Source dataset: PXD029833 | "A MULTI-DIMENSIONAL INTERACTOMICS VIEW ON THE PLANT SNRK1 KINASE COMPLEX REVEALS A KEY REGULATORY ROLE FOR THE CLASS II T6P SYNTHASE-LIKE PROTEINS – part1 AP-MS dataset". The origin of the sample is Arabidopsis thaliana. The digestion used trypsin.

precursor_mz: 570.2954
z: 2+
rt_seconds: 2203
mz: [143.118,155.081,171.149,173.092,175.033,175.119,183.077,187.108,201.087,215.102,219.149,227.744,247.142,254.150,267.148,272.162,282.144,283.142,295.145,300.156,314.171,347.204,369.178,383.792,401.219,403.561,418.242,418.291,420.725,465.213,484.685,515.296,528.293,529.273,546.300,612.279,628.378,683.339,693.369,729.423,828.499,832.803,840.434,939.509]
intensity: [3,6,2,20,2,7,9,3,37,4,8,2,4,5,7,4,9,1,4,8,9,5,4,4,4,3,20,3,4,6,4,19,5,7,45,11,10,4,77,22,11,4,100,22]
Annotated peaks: 175.119 y1, 347.204 y3, 418.242 y4, 546.300 y5, 693.369 y6, 840.434 y7, 420.725 y7²⁺, 939.509 y8, 201.087 b2, 300.156 b3, 401.219 y4-NH3, 528.293 y5-H2O, 529.273 y5-NH3, 183.077 b2-H2O, 282.144 b3-H2O, 173.092 a2, 272.162 a3, 219.149 int. VF-CO, 247.142 int. VF, 267.148 int. FF-CO, 295.145 int. FF
Sequences that fit:
1. EAVFFQATAR (confidence 99%)
Formula: C52H78N14O15
Calculated mass: 1138.5771 Da
Precursor error: -0.8 ppm
Intensity explained: 74%
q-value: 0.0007